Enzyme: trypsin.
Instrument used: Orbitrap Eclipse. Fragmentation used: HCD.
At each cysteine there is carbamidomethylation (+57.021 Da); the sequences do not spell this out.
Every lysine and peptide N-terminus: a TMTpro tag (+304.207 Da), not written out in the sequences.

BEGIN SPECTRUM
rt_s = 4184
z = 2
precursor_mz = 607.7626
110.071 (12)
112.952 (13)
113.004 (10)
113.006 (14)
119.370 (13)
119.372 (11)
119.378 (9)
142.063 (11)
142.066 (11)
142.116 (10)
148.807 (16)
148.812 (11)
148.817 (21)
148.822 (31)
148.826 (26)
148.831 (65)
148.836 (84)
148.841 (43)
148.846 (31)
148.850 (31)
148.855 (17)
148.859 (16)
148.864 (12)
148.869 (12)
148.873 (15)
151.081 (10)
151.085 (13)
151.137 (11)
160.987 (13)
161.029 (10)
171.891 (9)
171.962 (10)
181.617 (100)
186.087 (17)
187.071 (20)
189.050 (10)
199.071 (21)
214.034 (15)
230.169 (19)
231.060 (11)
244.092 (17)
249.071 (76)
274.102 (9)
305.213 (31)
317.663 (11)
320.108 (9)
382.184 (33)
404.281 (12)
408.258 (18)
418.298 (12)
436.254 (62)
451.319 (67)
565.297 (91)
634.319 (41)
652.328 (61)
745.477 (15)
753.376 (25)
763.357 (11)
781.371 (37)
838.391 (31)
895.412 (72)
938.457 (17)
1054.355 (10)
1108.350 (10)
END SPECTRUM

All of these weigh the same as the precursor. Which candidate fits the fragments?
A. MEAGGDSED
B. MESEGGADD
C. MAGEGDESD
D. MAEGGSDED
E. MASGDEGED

B - MESEGGADD.

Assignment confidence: 0.99
Ions assigned: b2 at 565.297; y2 at 249.071; b6 at 895.412; b1 at 436.254; b3 at 652.328; b3-H2O at 634.319; b4 at 781.371; cleaved tag at 305.213; b5 at 838.391; a4 at 753.376; a1 at 408.258; int. GGA at 186.087; int. EGG at 244.092; y2-H2O at 231.060; b4-H2O at 763.357; int. SEG at 274.102; y3 at 320.108